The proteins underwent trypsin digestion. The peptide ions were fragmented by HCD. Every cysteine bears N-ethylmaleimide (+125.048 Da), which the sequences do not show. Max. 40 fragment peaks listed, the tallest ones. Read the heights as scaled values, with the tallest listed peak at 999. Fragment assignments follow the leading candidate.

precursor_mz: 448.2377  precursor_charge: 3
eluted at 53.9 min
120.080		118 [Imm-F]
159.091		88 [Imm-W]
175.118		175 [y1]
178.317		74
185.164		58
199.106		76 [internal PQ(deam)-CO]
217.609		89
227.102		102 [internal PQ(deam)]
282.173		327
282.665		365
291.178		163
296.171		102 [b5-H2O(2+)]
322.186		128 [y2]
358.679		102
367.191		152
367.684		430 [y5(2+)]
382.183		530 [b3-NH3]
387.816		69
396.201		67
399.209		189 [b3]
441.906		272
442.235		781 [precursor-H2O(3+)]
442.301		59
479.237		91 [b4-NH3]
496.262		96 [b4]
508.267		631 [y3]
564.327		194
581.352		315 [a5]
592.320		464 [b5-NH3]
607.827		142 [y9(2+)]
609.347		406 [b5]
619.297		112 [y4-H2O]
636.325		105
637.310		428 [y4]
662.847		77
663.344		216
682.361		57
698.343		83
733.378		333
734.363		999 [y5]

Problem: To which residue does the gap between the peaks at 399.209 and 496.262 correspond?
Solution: The interval measures 97.053 and matches proline (P), residue mass 97.053.

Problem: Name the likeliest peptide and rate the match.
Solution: QNRPIPQ(deam)WFR
How sure: 98%
Runners-up: none

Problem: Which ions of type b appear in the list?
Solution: b3, b4 and b5.

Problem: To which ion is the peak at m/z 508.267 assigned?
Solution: Peak m/z 508.267 -> y3: the last 3 residues (WFR), charge 1+.

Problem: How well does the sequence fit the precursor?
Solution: The theoretical value, m/z 448.2387, yields a relative error of -2.2 ppm.